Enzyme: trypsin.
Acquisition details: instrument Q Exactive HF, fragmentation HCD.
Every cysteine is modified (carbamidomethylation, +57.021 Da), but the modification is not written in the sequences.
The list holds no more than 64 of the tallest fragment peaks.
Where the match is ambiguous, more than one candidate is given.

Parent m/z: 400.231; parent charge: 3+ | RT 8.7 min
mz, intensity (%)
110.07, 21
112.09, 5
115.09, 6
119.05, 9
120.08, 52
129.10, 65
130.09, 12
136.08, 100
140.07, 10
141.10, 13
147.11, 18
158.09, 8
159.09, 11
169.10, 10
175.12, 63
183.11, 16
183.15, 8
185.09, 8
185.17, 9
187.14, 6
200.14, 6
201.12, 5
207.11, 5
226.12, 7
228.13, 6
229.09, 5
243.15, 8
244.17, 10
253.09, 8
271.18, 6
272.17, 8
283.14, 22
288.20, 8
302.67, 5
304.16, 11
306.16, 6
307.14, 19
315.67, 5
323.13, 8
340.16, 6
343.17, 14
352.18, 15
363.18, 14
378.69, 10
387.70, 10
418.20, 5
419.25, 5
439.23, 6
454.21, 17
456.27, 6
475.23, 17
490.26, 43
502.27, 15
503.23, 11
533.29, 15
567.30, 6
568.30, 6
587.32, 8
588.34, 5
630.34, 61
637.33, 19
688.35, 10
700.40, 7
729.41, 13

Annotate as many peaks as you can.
{"175.12": "y1", "630.34": "y6", "533.29": "y5", "363.18": "y3", "729.41": "y7", "158.09": "y1-NH3", "228.13": "b2", "306.16": "y2", "200.14": "a2", "315.67": "y6 2+", "112.09": "imm. R-NH3"}

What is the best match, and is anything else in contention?
INNKVPGLGMR
Confidence in the match: near certain, 99%